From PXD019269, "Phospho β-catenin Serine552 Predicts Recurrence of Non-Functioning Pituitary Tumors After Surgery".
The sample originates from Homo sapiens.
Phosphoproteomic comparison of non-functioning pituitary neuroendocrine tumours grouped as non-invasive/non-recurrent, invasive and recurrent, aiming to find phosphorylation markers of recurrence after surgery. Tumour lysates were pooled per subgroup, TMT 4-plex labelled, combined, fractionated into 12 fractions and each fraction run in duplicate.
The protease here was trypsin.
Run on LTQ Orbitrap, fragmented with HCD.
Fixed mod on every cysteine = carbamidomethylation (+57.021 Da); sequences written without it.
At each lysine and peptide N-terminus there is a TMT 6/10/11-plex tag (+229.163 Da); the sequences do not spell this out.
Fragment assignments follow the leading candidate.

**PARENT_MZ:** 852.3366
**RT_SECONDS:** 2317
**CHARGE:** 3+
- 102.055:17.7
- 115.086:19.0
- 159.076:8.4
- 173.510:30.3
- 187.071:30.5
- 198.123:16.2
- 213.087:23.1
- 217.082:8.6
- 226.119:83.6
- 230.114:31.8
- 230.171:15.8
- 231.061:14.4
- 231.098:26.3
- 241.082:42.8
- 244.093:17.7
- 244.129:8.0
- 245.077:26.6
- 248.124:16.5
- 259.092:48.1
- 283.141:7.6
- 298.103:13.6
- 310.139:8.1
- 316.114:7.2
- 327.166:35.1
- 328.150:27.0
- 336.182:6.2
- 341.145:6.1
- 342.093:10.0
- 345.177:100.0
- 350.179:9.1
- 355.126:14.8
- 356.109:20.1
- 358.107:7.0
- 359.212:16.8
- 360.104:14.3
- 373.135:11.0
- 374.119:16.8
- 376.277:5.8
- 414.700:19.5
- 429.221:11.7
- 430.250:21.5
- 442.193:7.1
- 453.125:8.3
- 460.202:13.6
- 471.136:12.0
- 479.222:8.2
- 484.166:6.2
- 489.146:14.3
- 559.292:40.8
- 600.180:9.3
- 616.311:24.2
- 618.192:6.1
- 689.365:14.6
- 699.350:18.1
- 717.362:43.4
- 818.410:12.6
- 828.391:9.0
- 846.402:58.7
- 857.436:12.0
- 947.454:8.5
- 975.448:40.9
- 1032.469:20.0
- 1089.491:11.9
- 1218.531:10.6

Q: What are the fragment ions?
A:
mz,ion
248.124,y2 +QT
345.177,y3 +P
460.202,y4 +D
359.212,b1 +E
430.250,b2 +A
559.292,b3 +E
616.311,b4 +G
717.362,b5 +T
846.402,b6 +E
975.448,b7 +E
1032.469,b8 +G
1089.491,b9 +G
1218.531,b10 +E
102.055,y1-H2O
230.114,y2-H2O
231.098,y2-NH3
327.166,y3-H2O
328.150,y3-NH3
442.193,y4-H2O
699.350,b5-H2O
828.391,b6-H2O
689.365,a5
818.410,a6
947.454,a7
159.076,int(GT)
187.071,int(EG)
198.123,int(PQ-CO)
213.087,int(DP)
217.082,int(ED-CO)
226.119,int(PQ)
231.061,int(DD)
241.082,int(EE-H2O)
244.093,int(EGG)
245.077,int(ED)
259.092,int(EE)
298.103,int(EEG-H2O)
316.114,int(EEG)
341.145,int(DPQ)
342.093,int(EDD-H2O)
356.109,int(EED-H2O)
360.104,int(EDD)
373.135,int(EEGG)
374.119,int(EED)
489.146,int(EEDD)
230.171,whole tag

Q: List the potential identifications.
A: EAEGTEEGGEEEDDEEMDPQT - 99%

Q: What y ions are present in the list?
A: y2, y3 and y4.

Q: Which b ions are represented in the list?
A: b1, b2, b3, b4, b5, b6, b7, b8, b9 and b10.